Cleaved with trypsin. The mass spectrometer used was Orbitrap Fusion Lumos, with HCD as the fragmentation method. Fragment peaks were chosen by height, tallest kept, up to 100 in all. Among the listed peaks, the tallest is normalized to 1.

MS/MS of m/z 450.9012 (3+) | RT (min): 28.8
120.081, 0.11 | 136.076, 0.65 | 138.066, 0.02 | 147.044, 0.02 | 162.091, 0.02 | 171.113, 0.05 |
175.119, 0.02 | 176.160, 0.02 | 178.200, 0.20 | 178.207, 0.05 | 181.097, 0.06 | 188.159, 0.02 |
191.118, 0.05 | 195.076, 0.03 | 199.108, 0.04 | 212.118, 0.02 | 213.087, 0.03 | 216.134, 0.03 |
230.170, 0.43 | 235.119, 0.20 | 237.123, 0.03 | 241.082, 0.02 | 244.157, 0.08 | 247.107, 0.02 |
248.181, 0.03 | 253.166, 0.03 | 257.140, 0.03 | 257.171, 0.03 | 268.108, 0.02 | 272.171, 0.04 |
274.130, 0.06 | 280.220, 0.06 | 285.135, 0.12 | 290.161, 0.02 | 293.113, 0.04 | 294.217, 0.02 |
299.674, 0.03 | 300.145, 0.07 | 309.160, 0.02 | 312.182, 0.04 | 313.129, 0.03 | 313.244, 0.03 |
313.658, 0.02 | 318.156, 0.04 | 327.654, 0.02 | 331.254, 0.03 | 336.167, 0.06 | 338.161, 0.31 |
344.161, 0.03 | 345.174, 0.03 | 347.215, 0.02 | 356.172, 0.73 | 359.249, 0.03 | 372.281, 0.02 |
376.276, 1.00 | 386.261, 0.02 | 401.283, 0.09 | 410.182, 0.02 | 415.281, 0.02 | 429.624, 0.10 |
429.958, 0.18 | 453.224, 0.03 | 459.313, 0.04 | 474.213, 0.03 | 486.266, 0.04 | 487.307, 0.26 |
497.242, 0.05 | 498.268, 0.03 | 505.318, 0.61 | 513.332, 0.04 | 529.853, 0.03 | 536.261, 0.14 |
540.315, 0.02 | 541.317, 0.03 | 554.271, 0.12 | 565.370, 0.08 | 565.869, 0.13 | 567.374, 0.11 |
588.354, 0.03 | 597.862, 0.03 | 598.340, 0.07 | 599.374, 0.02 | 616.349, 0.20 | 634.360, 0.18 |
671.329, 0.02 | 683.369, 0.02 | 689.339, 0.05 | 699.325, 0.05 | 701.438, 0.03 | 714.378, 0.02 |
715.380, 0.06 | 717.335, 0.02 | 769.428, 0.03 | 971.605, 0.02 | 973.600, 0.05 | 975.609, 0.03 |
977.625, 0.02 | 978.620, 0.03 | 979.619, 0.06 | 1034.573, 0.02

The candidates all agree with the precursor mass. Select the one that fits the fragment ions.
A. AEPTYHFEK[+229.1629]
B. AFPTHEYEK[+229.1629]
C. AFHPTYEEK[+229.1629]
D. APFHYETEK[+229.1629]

Candidate C, AFHPTYEEK[+229.1629]. The b and y ions that match come to 3 for A, 4 for B, 9 for C and 4 for D.

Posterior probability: 0.99
Interpreted peaks: 376.28 -> y1 | 505.32 -> y2 | 253.17 -> y2^2+ | 634.36 -> y3 | 498.27 -> y6^2+ | 356.17 -> b3 | 453.22 -> b4 | 554.27 -> b5 | 717.34 -> b6 | 359.25 -> y1-NH3 | 487.31 -> y2-H2O | 244.16 -> y2-H2O^2+ | 616.35 -> y3-H2O | 338.16 -> b3-H2O | 536.26 -> b5-H2O | 699.33 -> b6-H2O | 191.12 -> a2 | 689.34 -> a6 | 171.11 -> int PT-CO | 181.10 -> int PT-H2O | 199.11 -> int PT | 235.12 -> int HP | 257.14 -> int FH-CO | 285.14 -> int FH | 293.11 -> int YE | 318.16 -> int HPT-H2O | 336.17 -> int HPT | 120.08 -> immonium F | 136.08 -> immonium Y | 230.17 -> tag ion